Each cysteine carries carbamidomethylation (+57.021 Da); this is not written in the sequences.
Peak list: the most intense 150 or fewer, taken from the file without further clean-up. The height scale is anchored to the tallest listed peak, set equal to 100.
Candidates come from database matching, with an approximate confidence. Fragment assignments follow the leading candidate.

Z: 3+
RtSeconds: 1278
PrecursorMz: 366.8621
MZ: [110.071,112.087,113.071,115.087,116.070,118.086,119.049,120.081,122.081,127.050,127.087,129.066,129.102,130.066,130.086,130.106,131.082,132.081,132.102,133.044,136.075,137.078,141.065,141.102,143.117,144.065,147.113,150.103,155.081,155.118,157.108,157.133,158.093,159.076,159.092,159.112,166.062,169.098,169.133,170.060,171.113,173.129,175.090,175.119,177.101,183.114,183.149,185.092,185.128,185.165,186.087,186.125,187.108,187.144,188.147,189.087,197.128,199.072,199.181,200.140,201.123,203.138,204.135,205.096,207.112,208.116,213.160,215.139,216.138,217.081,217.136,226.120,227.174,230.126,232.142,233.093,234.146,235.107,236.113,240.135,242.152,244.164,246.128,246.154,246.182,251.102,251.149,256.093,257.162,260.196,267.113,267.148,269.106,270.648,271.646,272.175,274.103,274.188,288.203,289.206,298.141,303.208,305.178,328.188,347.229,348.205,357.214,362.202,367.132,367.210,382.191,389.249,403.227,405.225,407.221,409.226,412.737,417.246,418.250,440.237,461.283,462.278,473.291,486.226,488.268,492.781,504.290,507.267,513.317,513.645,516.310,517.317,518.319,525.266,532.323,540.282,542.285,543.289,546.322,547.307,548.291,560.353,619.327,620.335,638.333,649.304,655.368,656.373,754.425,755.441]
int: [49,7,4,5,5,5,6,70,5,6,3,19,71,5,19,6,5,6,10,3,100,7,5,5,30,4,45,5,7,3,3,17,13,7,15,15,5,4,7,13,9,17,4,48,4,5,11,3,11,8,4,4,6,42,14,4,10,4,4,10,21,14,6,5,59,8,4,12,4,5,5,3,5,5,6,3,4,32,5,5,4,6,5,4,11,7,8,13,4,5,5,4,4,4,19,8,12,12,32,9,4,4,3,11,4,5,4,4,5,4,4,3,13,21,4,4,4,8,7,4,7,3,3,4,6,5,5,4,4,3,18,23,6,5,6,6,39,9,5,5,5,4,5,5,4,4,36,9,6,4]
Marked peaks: 175.119 [y1] | 274.188 [y2] | 405.225 [y3] | 542.285 [y4] | 271.646 [y4²⁺] | 655.368 [y5] | 328.188 [y5²⁺] | 129.066 [b2] | 157.108 [y1-H2O] | 158.093 [y1-NH3] | 257.162 [y2-NH3] | 256.093 [int. GDT-H2O] | 274.103 [int. GDT] | 382.191 [int. IHM] | 110.071 [Imm-H] | 112.087 [Imm-R-NH3] | 543.289 [y4+i] | 656.373 [y5+i]
Plausible peptides:
1. AGDTVIHMVR, 99%
Modifications: none; Chemical formula: C46H79N15O14S; Theoretical neutral mass: 1097.5652 Da; Error: -0.6 ppm; Share of listed intensity explained: 21%; Backbone bonds with an ion: 6 of 9; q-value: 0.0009; Order not fixed by the main ion series: A1-G2, D3-V5

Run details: Sample details: organism: human gut metagenome; material: feces (ex vivo cultured gut microbiota). The enzyme used for digestion was trypsin. Setup: Orbitrap Exploris 480, HCD.